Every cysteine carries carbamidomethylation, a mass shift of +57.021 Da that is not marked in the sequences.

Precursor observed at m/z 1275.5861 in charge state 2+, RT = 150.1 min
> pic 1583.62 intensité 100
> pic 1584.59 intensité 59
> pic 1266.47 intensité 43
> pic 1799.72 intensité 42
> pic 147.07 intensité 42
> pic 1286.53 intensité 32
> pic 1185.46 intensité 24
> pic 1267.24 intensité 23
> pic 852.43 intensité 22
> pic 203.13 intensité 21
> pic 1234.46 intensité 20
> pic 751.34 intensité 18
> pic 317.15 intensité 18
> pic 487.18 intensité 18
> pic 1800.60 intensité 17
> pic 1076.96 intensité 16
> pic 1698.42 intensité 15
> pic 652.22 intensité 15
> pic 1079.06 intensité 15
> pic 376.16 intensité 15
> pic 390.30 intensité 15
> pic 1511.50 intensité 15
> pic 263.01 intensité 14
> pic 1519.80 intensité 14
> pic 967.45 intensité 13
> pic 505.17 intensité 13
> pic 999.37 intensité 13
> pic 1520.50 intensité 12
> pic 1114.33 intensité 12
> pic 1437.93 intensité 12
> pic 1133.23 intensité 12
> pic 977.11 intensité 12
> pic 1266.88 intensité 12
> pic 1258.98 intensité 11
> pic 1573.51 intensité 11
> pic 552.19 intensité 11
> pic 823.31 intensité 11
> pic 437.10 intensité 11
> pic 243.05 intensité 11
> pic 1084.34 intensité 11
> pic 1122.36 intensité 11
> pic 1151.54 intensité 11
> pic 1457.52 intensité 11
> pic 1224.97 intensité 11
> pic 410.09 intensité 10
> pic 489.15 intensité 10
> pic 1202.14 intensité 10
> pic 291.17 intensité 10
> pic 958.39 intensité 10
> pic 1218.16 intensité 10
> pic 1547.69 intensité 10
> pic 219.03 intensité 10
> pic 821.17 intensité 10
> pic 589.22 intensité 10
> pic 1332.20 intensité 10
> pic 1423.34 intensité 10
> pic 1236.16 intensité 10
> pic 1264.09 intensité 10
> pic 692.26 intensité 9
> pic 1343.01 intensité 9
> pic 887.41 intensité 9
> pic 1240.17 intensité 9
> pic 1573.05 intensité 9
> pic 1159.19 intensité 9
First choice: ELFDFVTDPSITADNM(ox)DAYLEK (99%)
Formula: C113H168N24O41S
Calculated mass: 2549.1520 Da
Intensity explained: 51%
Cleavages seen: 14 of 21
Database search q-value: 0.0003
Source protein: Serine/threonine-protein kinase RIO1 (Riok1, Q922Q2)
Location: 379-400
Species: Mus musculus
Neutral mass: 2549.158 Da
Order taken from the database: E1-L2, P9-S10, N15-A18, Y19-E21
Peak assignments:
> pic 1583.62 intensité 100 <y14>
> pic 1584.59 intensité 59 <y14 M+1>
> pic 1266.47 intensité 43 <p-H2O^2+>
> pic 1799.72 intensité 42 <y16>
> pic 147.07 intensité 42 <y1>
> pic 1286.53 intensité 32 <y11>
> pic 1185.46 intensité 24 <y10>
> pic 1267.24 intensité 23 <unassigned>
> pic 852.43 intensité 22 <b7>
> pic 203.13 intensité 21 <unassigned>
> pic 1234.46 intensité 20 <unassigned>
> pic 751.34 intensité 18 <b6>
> pic 317.15 intensité 18 <unassigned>
> pic 487.18 intensité 18 <b4-H2O>
> pic 1800.60 intensité 17 <y16 M+1>
> pic 1076.96 intensité 16 <unassigned>
> pic 1698.42 intensité 15 <unassigned>
> pic 652.22 intensité 15 <b5>
> pic 1079.06 intensité 15 <unassigned>
> pic 376.16 intensité 15 <unassigned>
> pic 390.30 intensité 15 <b3>
> pic 1511.50 intensité 15 <unassigned>
> pic 263.01 intensité 14 <unassigned>
> pic 1519.80 intensité 14 <unassigned>
> pic 967.45 intensité 13 <b8>
> pic 505.17 intensité 13 <b4>
> pic 999.37 intensité 13 <y8>
> pic 1520.50 intensité 12 <unassigned>
> pic 1114.33 intensité 12 <y9>
> pic 1437.93 intensité 12 <unassigned>
> pic 1133.23 intensité 12 <unassigned>
> pic 977.11 intensité 12 <unassigned>
> pic 1266.88 intensité 12 <unassigned>
> pic 1258.98 intensité 11 <unassigned>
> pic 1573.51 intensité 11 <unassigned>
> pic 552.19 intensité 11 <y4>
> pic 823.31 intensité 11 <unassigned>
> pic 437.10 intensité 11 <unassigned>
> pic 243.05 intensité 11 <b2>
> pic 1084.34 intensité 11 <unassigned>
> pic 1122.36 intensité 11 <unassigned>
> pic 1151.54 intensité 11 <b10>
> pic 1457.52 intensité 11 <unassigned>
> pic 1224.97 intensité 11 <unassigned>
> pic 410.09 intensité 10 <unassigned>
> pic 489.15 intensité 10 <unassigned>
> pic 1202.14 intensité 10 <y21-H2O^2+>
> pic 291.17 intensité 10 <unassigned>
> pic 958.39 intensité 10 <unassigned>
> pic 1218.16 intensité 10 <unassigned>
> pic 1547.69 intensité 10 <unassigned>
> pic 219.03 intensité 10 <unassigned>
> pic 821.17 intensité 10 <unassigned>
> pic 589.22 intensité 10 <unassigned>
> pic 1332.20 intensité 10 <unassigned>
> pic 1423.34 intensité 10 <unassigned>
> pic 1236.16 intensité 10 <unassigned>
> pic 1264.09 intensité 10 <unassigned>
> pic 692.26 intensité 9 <unassigned>
> pic 1343.01 intensité 9 <unassigned>
> pic 887.41 intensité 9 <unassigned>
> pic 1240.17 intensité 9 <unassigned>
> pic 1573.05 intensité 9 <unassigned>
> pic 1159.19 intensité 9 <unassigned>

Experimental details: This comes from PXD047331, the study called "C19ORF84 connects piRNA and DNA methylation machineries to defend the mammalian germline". The sample is from Mus musculus. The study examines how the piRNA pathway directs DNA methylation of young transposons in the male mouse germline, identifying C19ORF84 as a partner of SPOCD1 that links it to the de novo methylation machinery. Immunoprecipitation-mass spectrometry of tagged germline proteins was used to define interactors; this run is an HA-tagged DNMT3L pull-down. The sample was digested using trypsin. Acquisition details: instrument Orbitrap Fusion Lumos, fragmentation HCD. MS2 resolution: low (0.5 m/z tolerance).